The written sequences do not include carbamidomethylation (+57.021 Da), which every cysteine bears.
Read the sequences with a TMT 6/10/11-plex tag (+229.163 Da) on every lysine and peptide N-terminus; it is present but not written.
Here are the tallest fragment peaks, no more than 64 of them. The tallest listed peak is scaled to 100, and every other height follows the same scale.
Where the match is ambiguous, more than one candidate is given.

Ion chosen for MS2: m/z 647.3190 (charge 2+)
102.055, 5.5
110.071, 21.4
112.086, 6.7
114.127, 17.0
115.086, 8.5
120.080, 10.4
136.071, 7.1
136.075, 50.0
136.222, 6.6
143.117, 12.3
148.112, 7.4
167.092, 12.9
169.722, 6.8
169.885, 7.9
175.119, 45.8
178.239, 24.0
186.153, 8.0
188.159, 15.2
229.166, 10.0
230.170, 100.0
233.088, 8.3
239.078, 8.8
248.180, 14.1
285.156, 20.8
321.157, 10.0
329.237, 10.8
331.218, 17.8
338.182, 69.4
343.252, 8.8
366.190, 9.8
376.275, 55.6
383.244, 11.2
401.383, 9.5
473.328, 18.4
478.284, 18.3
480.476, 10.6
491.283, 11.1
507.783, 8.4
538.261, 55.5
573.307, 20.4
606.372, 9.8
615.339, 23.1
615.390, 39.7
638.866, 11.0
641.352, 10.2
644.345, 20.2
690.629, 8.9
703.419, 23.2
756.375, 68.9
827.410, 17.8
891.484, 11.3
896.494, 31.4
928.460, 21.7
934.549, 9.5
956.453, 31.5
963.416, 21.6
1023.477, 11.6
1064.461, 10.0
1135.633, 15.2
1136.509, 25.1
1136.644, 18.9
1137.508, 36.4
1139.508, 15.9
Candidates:
1) TFYDAEYR 0.99
Formula: C57[13C]4H85N12[15N]O18
Theoretical neutral mass: 1292.6240 Da
Bond coverage: 7 of 7
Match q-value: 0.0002
Protein match: Kallikrein B1 (KLKB1, A0ABI7X684)
Protein positions: 170-177
Taxon: Felis catus
Measured neutral mass: 1292.623 Da
Marked peaks:
mz,ion
102.055,immonium E
112.086,immonium R-NH3
120.080,immonium F
136.075,immonium Y
175.119,y1
230.170,cleaved tag
321.157,y2-NH3
331.218,b1
338.182,y2
478.284,b2
538.261,y4
641.352,b3
756.375,b4
827.410,b5
928.460,a6
956.453,b6
963.416,y7

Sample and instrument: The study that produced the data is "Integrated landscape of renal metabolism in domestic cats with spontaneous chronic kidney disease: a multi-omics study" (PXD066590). Material from Felis catus was analysed. Sample details: material: kidney cortex. Digestion protease: trypsin. These spectra were measured on Orbitrap Fusion Lumos.